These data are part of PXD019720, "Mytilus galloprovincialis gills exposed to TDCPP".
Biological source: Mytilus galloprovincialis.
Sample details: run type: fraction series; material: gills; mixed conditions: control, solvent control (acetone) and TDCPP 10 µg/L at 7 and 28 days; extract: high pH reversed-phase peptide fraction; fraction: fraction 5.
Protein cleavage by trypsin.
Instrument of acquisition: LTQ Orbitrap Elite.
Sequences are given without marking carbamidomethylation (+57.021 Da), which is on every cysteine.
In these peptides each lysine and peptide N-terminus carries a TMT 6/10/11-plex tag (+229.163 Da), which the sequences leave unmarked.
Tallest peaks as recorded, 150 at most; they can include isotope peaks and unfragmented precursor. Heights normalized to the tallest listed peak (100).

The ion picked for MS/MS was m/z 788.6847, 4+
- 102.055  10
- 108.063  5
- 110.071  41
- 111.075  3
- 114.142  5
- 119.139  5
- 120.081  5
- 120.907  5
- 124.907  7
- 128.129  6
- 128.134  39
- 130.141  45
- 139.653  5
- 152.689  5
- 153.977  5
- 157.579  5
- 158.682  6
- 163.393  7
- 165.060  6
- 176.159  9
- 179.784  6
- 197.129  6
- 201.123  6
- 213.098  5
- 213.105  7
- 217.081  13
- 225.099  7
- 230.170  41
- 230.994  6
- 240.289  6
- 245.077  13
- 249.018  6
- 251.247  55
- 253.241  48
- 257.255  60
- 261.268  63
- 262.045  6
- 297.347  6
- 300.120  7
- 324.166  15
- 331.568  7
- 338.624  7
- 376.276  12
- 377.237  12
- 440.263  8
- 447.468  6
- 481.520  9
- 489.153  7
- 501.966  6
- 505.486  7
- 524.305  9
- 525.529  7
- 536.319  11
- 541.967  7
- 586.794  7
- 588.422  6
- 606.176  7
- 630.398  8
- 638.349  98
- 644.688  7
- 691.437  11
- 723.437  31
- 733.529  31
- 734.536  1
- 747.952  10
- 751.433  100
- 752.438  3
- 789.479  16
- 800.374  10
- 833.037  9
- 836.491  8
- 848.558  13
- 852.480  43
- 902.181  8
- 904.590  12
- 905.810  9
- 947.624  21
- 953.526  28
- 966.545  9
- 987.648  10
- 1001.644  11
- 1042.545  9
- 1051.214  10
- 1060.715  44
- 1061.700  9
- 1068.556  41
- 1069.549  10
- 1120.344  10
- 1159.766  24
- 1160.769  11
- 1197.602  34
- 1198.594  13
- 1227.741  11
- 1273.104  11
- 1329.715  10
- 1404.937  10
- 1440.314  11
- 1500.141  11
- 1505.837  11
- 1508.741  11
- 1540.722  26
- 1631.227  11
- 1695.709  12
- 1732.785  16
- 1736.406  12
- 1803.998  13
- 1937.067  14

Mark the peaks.
102.055 is immonium E | 110.071 is immonium H | 111.075 is immonium H M+1 | 120.081 is immonium F | 128.129 is reporter | 128.134 is reporter | 130.141 is reporter | 230.170 is cleaved tag | 324.166 is int VSH | 376.276 is y1 | 377.237 is b1 | 524.305 is b2 | 638.349 is b4 | 723.437 is a5 | 733.529 is y2 | 734.536 is y2 M+1 | 751.433 is b5 | 752.438 is b5 M+1 | 848.558 is y3 | 852.480 is b6 | 947.624 is y4 | 953.526 is b7 | 1060.715 is y5 | 1068.556 is b8 | 1159.766 is y6 | 1160.769 is y6 M+1 | 1197.602 is b9 | 1540.722 is b12

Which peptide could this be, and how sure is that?
FFGGITTDELDDEVSHVLVDKK (99%)

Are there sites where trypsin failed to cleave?
1 missed, following K21.

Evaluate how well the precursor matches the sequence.
A theoretical m/z of 788.6837 puts the error at +1.3 ppm.

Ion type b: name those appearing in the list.
b1, b2, b4, b5, b6, b7, b8, b9 and b12.

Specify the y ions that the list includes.
y1, y2, y3, y4, y5 and y6.